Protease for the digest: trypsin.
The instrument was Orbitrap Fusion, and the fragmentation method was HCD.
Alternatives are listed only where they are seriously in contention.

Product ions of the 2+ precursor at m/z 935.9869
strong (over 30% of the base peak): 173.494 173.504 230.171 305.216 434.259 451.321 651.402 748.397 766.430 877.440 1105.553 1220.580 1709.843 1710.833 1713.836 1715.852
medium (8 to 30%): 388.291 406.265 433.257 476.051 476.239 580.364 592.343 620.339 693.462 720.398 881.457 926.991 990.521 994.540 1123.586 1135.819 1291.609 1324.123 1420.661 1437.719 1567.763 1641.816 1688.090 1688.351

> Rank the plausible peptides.
1. [+304.2071]-EWQELDDAEK[+304.2071], 99%

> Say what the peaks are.
451.32 → y1
580.36 → y2
651.40 → y3
766.43 → y4
881.46 → y5
994.54 → y6
1123.59 → y7
1437.72 → y9
434.26 → b1
620.34 → b2
748.40 → b3
877.44 → b4
990.52 → b5
1105.55 → b6
1220.58 → b7
1291.61 → b8
1420.66 → b9
406.27 → a1
592.34 → a2
720.40 → a3
926.99 → precursor-H2O++
305.22 → intact tag